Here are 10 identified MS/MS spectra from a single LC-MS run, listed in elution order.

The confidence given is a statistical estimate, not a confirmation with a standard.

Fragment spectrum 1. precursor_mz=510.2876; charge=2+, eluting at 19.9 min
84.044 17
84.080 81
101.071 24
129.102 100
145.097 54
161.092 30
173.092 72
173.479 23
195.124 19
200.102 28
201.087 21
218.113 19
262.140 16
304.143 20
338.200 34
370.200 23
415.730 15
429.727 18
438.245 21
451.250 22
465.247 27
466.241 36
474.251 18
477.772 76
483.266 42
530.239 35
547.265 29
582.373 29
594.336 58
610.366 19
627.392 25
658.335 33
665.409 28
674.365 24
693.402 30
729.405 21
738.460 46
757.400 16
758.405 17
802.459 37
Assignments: 84.044 = immonium Q-NH3, 84.080 = immonium K-NH3, 101.071 = immonium Q, 200.102 = y2-H2O+, 201.087 = y2-NH3+, 218.113 = y2+, 304.143 = b2+, 474.251 = b4+, 610.366 = b6-CH4SO+, 674.365 = b6+, 738.460 = b7-CH4SO+, 802.459 = b7+
Peptide matches:
1) RM(ox)VATVKQA: highly likely
Molecular formula: C42H78N14O13S; Observed mass: 1018.561 Da

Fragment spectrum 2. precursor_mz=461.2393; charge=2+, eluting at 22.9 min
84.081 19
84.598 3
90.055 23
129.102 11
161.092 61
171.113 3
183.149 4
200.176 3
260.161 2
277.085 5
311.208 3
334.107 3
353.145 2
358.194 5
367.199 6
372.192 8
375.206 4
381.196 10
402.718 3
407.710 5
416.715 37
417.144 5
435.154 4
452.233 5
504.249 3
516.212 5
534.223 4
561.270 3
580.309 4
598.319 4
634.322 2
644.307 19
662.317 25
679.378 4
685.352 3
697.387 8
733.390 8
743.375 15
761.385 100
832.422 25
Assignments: 84.081 = immonium K-NH3, 90.055 = y1+, 161.092 = y2+, 171.113 = int VA, 200.176 = a2+, 260.161 = y3+, 277.085 = int M(ox)E, 311.208 = b3-CH4SO+, 334.107 = int M(ox)EG, 372.192 = b7-H2O++, 375.206 = b3+, 381.196 = b7++, 407.710 = b8-H2O++, 416.715 = b8++, 435.154 = int M(ox)EGT, 452.233 = parent-H2O++, 504.249 = b4+, 561.270 = b5+, 598.319 = b6-CH4SO+, 634.322 = a6+, 644.307 = b6-H2O+, 662.317 = b6+, 697.387 = b7-CH4SO+, 733.390 = a7+, 743.375 = b7-H2O+, 761.385 = b7+, 832.422 = b8+
Peptide matches:
1) KVM(ox)EGTVAA: almost certain
Molecular formula: C38H68N10O14S; Observed mass: 920.464 Da

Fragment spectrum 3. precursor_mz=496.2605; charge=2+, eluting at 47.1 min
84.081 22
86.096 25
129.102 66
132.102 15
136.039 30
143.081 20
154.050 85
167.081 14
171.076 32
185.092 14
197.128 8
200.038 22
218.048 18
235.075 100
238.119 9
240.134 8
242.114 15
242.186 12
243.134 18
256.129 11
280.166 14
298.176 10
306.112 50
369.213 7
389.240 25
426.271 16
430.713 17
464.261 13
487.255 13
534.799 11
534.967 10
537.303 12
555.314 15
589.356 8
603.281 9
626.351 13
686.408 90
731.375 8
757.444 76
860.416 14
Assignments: 84.081 = immonium K-NH3, 86.096 = immonium L/I, 132.102 = y1+, 167.081 = int PS-H2O, 171.076 = b2-CH4SO+, 185.092 = int PS, 235.075 = b2+, 238.119 = int APS-H2O, 242.114 = b3-CH4SO+, 242.186 = int LK, 243.134 = y2-H2O+, 256.129 = int APS, 280.166 = int PSL-H2O, 298.176 = int PSL, 306.112 = b3+, 369.213 = int APSL, 389.240 = y3+, 426.271 = int PSLK, 430.713 = b8++, 464.261 = parent-CH4SO++, 487.255 = parent-H2O++, 555.314 = int PSLKE, 589.356 = y5+, 603.281 = b6+, 686.408 = y6+, 731.375 = b7+, 757.444 = y7+, 860.416 = b8+
Peptide matches:
1) SM(ox)APSLKEL: almost certain
Molecular formula: C42H74N10O15S; Observed mass: 990.506 Da

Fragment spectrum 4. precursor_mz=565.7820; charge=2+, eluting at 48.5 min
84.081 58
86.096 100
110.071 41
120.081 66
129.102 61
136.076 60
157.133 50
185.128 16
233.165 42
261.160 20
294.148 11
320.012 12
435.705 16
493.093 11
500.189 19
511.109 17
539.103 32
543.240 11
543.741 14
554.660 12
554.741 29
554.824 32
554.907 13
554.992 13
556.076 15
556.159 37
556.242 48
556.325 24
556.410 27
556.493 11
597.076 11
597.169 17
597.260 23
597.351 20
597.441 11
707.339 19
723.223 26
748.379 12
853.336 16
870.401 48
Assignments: 84.081 = immonium K-NH3, 86.096 = immonium L/I, 120.081 = immonium F, 136.076 = immonium Y, 233.165 = a2+, 261.160 = b2+, 294.148 = y2+, 435.705 = y7++, 707.339 = y6+, 870.401 = y7+
Peptide matches:
1) FLYGVQEKM(ox): highly likely
Molecular formula: C52H79N11O15S; Observed mass: 1129.549 Da

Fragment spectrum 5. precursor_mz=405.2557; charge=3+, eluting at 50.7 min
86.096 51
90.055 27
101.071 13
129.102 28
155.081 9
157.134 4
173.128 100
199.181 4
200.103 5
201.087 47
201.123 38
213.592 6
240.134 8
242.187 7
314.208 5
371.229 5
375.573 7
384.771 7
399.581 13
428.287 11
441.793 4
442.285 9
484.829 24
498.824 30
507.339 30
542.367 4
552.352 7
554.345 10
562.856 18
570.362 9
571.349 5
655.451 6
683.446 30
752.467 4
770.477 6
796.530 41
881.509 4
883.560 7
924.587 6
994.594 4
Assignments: 86.096 = immonium L/I, 90.055 = y1+, 101.071 = immonium Q, 173.128 = a2+, 200.103 = y2-H2O+, 201.087 = y2-NH3+, 201.123 = b2+, 242.187 = int LK, 314.208 = b3+, 371.229 = int LKE, 399.581 = parent-NH3+++, 442.285 = b8++, 498.824 = b9++, 554.345 = b10-NH3++, 562.856 = b10++, 571.349 = b5+, 752.467 = b7-H2O+, 770.477 = b7+, 883.560 = b8+
Peptide matches:
1) SLLKEKAILQA: almost certain
Molecular formula: C55H100N14O16; Observed mass: 1212.745 Da

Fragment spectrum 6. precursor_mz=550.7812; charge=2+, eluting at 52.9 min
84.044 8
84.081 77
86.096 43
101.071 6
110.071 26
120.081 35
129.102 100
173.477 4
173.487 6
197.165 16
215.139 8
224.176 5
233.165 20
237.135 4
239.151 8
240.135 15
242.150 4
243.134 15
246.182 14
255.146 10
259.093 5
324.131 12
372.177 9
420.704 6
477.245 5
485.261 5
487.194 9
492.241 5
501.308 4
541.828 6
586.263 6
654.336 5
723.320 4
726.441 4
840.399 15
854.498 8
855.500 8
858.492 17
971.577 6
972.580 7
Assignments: 84.044 = immonium E-H2O, 86.096 = immonium L/I, 110.071 = immonium H, 120.081 = immonium F, 233.165 = a2+, 237.135 = y2-H2O+, 255.146 = y2+, 324.131 = int GEH, 420.704 = y7++, 477.245 = y8++, 487.194 = int GEHY, 492.241 = b8++, 654.336 = y5+, 840.399 = y7+
Peptide matches:
1) FIGEHYVHV: almost certain
Molecular formula: C53H73N13O13; Observed mass: 1099.548 Da
Looks chimeric with: KILEELQKV [z=2] - 246.182 = y2+, 726.441 = b6+, 854.498 = b7+, 858.492 = y7+, 971.577 = y8+

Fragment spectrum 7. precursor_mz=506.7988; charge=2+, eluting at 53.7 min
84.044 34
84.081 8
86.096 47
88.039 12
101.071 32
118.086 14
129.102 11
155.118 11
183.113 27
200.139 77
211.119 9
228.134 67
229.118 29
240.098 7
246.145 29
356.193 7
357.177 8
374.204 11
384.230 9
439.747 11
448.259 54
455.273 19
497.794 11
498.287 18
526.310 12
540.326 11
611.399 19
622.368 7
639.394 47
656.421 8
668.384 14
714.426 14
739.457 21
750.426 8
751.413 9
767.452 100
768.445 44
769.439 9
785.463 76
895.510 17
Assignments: 84.044 = immonium Q-NH3, 86.096 = immonium L/I, 101.071 = immonium Q, 118.086 = y1+, 200.139 = a2+, 228.134 = b2+, 229.118 = y2-NH3+, 246.145 = y2+, 356.193 = y3-H2O+, 357.177 = y3-NH3+, 374.204 = y3+, 384.230 = b7++, 439.747 = b8-NH3++, 448.259 = b8++, 455.273 = b4+, 497.794 = parent-H2O++, 498.287 = parent-NH3++, 526.310 = b5+, 611.399 = a6+, 622.368 = b6-NH3+, 639.394 = b6+, 714.426 = y6+, 739.457 = a7+, 750.426 = b7-NH3+, 767.452 = b7+, 785.463 = y7+, 895.510 = b8+
Peptide matches:
1) NLARALQQV: almost certain
Molecular formula: C43H77N15O13; Observed mass: 1011.583 Da

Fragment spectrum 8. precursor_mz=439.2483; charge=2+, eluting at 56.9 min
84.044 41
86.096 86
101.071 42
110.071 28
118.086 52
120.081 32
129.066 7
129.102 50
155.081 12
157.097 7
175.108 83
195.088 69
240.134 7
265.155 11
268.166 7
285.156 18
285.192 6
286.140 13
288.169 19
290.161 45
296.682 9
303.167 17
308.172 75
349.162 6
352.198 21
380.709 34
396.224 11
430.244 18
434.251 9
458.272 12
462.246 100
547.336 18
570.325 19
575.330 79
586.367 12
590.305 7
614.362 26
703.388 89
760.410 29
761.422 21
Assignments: 84.044 = immonium Q-NH3, 86.096 = immonium L/I, 101.071 = immonium Q, 110.071 = immonium H, 118.086 = y1+, 155.081 = int PG, 157.097 = y2-H2O+, 175.108 = y2+, 195.088 = b2+, 268.166 = int GIP, 285.156 = y3-H2O+, 286.140 = y3-NH3+, 288.169 = b6++, 290.161 = b3-H2O+, 303.167 = y3+, 308.172 = b3+, 352.198 = b7++, 380.709 = b8++, 396.224 = int PGLQ, 430.244 = parent-H2O++, 434.251 = a5+, 462.246 = b5+, 547.336 = a6+, 570.325 = y6+, 575.330 = b6+, 703.388 = b7+, 760.410 = b8+
Peptide matches:
1) HGIPGLQGV: almost certain
Molecular formula: C39H64N12O11; Observed mass: 876.482 Da

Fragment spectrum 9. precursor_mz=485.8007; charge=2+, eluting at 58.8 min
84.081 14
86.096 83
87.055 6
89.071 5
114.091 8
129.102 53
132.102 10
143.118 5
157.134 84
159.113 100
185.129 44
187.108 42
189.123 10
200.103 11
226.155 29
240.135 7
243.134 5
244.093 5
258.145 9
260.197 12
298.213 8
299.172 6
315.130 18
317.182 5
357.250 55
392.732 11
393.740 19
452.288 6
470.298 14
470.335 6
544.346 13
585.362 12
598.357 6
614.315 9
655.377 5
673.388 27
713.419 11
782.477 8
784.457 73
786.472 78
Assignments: 84.081 = immonium K-NH3, 86.096 = immonium L/I, 114.091 = y1-H2O+, 132.102 = y1+, 157.134 = a2+, 185.129 = b2+, 189.123 = y2+, 243.134 = int LE, 298.213 = b3+, 299.172 = y3-H2O+, 317.182 = y3+, 393.740 = y7++, 470.298 = int LEKV, 544.346 = y5+, 655.377 = y6-H2O+, 673.388 = y6+, 782.477 = b7+, 786.472 = y7+
Peptide matches:
1) AILEKVQGL: almost certain
Molecular formula: C44H79N11O13; Observed mass: 969.587 Da
Looks chimeric with: SVAQDIPKL [z=2] - 187.108 = b2+, 258.145 = b3+, 260.197 = y2+, 357.250 = y3+, 470.335 = y4+, 585.362 = y5+, 614.315 = b6+, 713.419 = y6+, 784.457 = y7+

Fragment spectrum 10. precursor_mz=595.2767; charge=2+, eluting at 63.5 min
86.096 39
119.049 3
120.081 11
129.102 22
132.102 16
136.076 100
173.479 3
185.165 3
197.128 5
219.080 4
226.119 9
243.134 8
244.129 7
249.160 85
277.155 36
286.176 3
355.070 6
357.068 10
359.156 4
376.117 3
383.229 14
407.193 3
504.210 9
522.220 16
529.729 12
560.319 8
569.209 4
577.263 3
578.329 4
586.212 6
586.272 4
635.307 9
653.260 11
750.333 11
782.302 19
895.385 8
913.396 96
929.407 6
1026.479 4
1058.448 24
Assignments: 86.096 = immonium L/I, 132.102 = y1+, 136.076 = immonium Y, 243.134 = y2-H2O+, 244.129 = int DK, 249.160 = a2+, 277.155 = b2+, 359.156 = int DKD, 376.117 = int DME, 407.193 = int YDK, 504.210 = int KDME, 522.220 = int YDKD, 529.729 = b8++, 586.272 = parent-H2O++, 635.307 = y5+, 750.333 = y6+, 895.385 = y7-H2O+, 913.396 = y7+, 929.407 = b7+, 1026.479 = y8+, 1058.448 = b8+
Peptide matches:
1) YIYDKDMEI: almost certain
Molecular formula: C54H80N10O18S; Observed mass: 1188.539 Da

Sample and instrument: The sample is from Homo sapiens. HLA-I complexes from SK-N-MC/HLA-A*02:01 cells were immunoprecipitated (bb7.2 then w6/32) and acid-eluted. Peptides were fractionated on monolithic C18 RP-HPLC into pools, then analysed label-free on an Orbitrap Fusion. Experimental condition: run type: fraction series; strain: SK-N-MC expressing HLA-A*02:01; material: cells; health: Ewing sarcoma; treatment: interferon gamma; dose: 100 IU/mL; time: 24 h; extract: HLA class I peptides (bb7.2 immunoprecipitation); fraction: 10. Digestion enzyme: none used. Fragment spectra were generated by HCD and measured on Orbitrap Fusion.